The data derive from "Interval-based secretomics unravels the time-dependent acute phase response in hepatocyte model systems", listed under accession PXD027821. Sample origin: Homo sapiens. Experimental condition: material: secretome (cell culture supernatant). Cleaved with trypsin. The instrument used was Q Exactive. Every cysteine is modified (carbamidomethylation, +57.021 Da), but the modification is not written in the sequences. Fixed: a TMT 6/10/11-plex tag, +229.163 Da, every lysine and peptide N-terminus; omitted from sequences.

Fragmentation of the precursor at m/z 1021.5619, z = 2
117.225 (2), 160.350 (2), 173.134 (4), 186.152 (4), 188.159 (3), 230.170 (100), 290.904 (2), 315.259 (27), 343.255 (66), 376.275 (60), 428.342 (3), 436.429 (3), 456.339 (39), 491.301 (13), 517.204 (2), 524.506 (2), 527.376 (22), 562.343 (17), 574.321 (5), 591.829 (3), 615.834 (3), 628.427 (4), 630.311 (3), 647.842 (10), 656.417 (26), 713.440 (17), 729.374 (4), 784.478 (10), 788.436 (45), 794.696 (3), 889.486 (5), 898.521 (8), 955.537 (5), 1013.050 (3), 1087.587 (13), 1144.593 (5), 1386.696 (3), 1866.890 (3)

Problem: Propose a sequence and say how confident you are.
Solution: IIAEGANGPTTPEADK
Match probability: 0.99

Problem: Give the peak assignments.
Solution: 376.28 = y1, 491.30 = y2, 562.34 = y3, 788.44 = y5, 889.49 = y6, 1087.59 = y8, 1144.59 = y9, 1386.70 = y12, 343.26 = b1, 456.34 = b2, 527.38 = b3, 656.42 = b4, 713.44 = b5, 784.48 = b6, 898.52 = b7, 955.54 = b8, 315.26 = a1, 428.34 = a2, 628.43 = a4, 1013.05 = p-NH3²⁺, 230.17 = intact tag

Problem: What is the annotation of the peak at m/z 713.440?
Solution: The peak at m/z 713.440 comes from b5, that is, the first 5 residues (IIAEG), charge 1+.